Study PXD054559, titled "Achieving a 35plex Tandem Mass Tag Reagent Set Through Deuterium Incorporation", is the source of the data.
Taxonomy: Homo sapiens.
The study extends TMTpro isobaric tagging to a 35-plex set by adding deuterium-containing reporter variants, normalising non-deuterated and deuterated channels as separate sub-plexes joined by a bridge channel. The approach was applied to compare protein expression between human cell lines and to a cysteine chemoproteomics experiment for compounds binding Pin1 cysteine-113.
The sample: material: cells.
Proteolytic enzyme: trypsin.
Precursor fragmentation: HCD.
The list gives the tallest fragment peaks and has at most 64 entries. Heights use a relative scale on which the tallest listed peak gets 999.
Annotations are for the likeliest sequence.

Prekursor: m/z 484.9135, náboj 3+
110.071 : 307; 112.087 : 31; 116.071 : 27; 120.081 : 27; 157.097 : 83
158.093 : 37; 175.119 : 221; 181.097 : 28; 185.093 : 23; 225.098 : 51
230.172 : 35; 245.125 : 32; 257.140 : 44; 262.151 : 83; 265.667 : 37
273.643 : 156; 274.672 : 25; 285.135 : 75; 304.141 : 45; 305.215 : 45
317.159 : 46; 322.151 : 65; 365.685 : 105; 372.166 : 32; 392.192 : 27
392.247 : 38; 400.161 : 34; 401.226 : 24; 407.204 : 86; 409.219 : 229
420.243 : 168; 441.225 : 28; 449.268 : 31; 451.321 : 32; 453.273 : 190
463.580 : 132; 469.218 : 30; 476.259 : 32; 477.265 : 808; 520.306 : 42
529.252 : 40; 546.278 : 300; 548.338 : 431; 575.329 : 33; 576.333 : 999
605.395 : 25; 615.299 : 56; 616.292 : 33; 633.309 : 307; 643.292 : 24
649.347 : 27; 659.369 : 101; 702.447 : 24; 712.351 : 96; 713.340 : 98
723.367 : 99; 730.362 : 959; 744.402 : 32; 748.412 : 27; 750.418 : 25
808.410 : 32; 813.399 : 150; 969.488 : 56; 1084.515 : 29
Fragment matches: 175.119 [y1] | 262.151 [y2] | 409.219 [y3] | 546.278 [y4] | 273.643 [y4 2+] | 633.309 [y5] | 317.159 [y5 2+] | 730.362 [y6] | 365.685 [y6 2+] | 420.243 [b1] | 477.265 [b2] | 576.333 [b3] | 723.367 [b4] | 158.093 [y1-NH3] | 245.125 [y2-NH3] | 392.192 [y3-NH3] | 529.252 [y4-NH3] | 615.299 [y5-H2O] | 712.351 [y6-H2O] | 713.340 [y6-NH3] | 813.399 [y7-CH4SO] | 969.488 [y9-CH4SO] | 659.369 [b4-CH4SO] | 392.247 [a1] | 449.268 [a2] | 548.338 [a3] | 463.580 [p-CH4SO 3+] | 157.097 [GV internal] | 185.093 [PS internal] | 225.098 [SH internal] | 257.140 [HF-CO internal] | 285.135 [HF internal] | 304.141 [PSH-H2O internal] | 322.151 [PSH internal] | 372.166 [SHF internal] | 469.218 [PSHF internal] | 110.071 [Imm-H] | 112.087 [Imm-R-NH3] | 120.081 [Imm-F] | 305.215 [whole tag]
Call: [TMTpro]-N[Deamidated]GVM[Oxidation]PSHFSR
Probability correct: 99%
Calculated monoisotopic mass: 1451.7152 Da | Error: +2.4 ppm | Explained intensity: 88% | Cleavages seen: 9 of 9 | Protein match: Small ribosomal subunit protein eS19 (RPS19, P39019) | Protein's organism: Homo sapiens | Observed mass: 1451.719 Da